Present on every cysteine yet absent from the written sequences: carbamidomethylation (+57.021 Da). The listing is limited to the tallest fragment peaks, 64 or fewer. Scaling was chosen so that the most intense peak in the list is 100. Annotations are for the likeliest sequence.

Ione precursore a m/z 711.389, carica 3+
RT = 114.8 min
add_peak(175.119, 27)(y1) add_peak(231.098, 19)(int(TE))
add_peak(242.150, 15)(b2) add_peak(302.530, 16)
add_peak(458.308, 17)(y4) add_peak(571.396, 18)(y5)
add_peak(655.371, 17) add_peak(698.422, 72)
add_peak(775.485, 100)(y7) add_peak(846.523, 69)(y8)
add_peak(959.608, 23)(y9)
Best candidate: QIMQGSVTEAQLAGFLVALR, probability 90%
Theoretical neutral mass: 2131.1460 Da; Neutral mass: 2131.145 Da; Stretches of unproven order: Q1-I2, M3-Q11, G14-F15, V17-L19

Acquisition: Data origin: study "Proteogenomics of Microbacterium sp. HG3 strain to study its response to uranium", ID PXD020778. Taxon: Microbacterium sp. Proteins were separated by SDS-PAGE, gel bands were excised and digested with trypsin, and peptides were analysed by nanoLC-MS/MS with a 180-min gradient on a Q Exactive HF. The proteins were cleaved with trypsin. Measurements were performed with Q Exactive HF as the instrument.